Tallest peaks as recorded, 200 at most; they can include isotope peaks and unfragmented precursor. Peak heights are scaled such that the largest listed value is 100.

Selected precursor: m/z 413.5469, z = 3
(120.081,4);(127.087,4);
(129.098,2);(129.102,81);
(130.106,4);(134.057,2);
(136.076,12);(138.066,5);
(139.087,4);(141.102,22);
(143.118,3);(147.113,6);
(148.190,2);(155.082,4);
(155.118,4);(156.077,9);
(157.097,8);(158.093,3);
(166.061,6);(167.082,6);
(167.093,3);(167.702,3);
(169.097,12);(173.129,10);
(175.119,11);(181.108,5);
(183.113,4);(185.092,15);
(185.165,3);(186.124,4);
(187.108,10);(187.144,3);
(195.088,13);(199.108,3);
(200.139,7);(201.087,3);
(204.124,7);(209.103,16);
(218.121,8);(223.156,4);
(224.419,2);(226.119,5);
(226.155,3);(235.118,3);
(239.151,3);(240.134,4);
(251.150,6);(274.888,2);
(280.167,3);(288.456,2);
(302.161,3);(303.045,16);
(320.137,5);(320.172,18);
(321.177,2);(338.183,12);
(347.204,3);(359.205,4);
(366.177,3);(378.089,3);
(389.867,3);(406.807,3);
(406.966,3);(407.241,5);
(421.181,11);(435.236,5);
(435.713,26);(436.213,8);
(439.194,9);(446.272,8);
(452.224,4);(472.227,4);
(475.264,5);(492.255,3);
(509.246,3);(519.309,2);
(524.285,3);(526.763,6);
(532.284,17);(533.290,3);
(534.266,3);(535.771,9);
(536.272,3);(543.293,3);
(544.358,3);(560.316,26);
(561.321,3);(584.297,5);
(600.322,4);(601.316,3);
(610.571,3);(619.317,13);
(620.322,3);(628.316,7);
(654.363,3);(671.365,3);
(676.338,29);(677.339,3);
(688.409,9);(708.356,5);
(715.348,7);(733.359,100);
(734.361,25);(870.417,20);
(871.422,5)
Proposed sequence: APSIHGGSGGRGVS
Confidence: 0.99
Modifications: none | Chemical formula: C50H83N19O18 | Calculated mass: 1237.6163 Da | Share of listed intensity explained: 44% | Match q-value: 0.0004 | Organism: Homo sapiens | Observed mass: 1237.619 Da | Specificity: one end was not made by the enzyme | Stretches of unproven order: G10-S14
Annotation:
141.102	a2
169.097	b2
187.108	y2-H2O
320.172	int(SIH-H2O)
321.177	int(SIH-H2O) isotope
338.183	int(SIH)
389.867	y13+++
435.236	int(PSIH)
435.713	y10++
436.213	y10++ isotope
475.264	y5
492.255	y11++
509.246	b12-NH3++
526.763	y12-H2O++
532.284	y6
533.290	y6 isotope
535.771	y12++
536.272	y12++ isotope
584.297	y13++
619.317	y7
620.322	y7 isotope
676.338	y8
677.339	y8 isotope
715.348	y9-H2O
733.359	y9
734.361	y9 isotope
870.417	y10
871.422	y10 isotope

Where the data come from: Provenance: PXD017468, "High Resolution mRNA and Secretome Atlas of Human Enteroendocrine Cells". Biological source: Homo sapiens. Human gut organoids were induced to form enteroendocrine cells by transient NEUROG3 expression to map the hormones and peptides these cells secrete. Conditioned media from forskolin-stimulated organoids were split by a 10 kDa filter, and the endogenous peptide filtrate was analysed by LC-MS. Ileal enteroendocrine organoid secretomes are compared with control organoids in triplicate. Conditions of this sample: material: organoid conditioned medium; treatment: forskolin; dose: 10 µM; time: 24 h secretion after 5 days differentiation; extract: 10 kDa filtrate, endogenous peptides. The protease used was trypsin. Instrument used: Q Exactive HF. Fragmentation used: HCD.